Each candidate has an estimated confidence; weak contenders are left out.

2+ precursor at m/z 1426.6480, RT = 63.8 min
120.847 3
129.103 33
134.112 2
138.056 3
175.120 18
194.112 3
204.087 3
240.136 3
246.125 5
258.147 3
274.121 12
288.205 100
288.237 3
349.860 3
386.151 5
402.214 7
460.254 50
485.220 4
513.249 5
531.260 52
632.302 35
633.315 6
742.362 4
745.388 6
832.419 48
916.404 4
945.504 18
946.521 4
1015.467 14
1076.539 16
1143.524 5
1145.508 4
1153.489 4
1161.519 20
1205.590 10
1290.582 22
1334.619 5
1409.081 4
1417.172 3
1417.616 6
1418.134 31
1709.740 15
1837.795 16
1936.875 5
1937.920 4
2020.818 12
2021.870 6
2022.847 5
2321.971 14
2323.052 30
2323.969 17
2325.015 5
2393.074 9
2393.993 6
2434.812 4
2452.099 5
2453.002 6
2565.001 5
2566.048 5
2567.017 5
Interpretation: SWKEPC(cam)QVQSC(cam)QEEMISLGDGDIR
Reliability: very high, 99%
Mods: carbamidomethylation on C6 and carbamidomethylation on C11
Formula: C117H186N34O43S3
Precursor mass error: +8.4 ppm
Intensity explained: 68%
Bonds covered: 16 of 23
Measured neutral mass: 2851.281 Da
Residues the ladder does not order: S1-W2, P5-Q7, S10-Q12, G19-D20, G21-D22
Ions assigned:
120.847 3 ?
129.103 33 ?
134.112 2 ?
138.056 3 ?
175.120 18 y1
194.112 3 ?
204.087 3 ?
240.136 3 KE-H2O internal
246.125 5 a2
258.147 3 KE internal
274.121 12 b2
288.205 100 y2
288.237 3 ?
349.860 3 ?
386.151 5 PC(cam)Q internal
402.214 7 b3
460.254 50 y4
485.220 4 PC(cam)QV internal
513.249 5 b4-H2O
531.260 52 b4
632.302 35 y6
633.315 6 ?
742.362 4 ?
745.388 6 y7
832.419 48 y8
916.404 4 b7
945.504 18 y9
946.521 4 ?
1015.467 14 b8
1076.539 16 y10
1143.524 5 b9
1145.508 4 ?
1153.489 4 ?
1161.519 20 y20 2+
1205.590 10 y11
1290.582 22 ?
1334.619 5 y12
1409.081 4 ?
1417.172 3 ?
1417.616 6 precursor-H2O 2+
1418.134 31 precursor-NH3 2+
1709.740 15 y15
1837.795 16 y16
1936.875 5 y17
1937.920 4 ?
2020.818 12 ?
2021.870 6 ?
2022.847 5 ?
2321.971 14 ?
2323.052 30 ?
2323.969 17 ?
2325.015 5 ?
2393.074 9 ?
2393.993 6 ?
2434.812 4 ?
2452.099 5 ?
2453.002 6 ?
2565.001 5 ?
2566.048 5 ?
2567.017 5 ?

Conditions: The sample was prepared from Homo sapiens. Sample conditions: extract: whole proteome; method: triplex SILAC (light/medium/heavy), basic reversed-phase fractionation, Q Exactive; silac mix: light DMSO, medium lenalidomide 1 uM, heavy lenalidomide 10 uM; fraction: 20. Cleavage enzyme: trypsin. Ion dissociation was performed by HCD.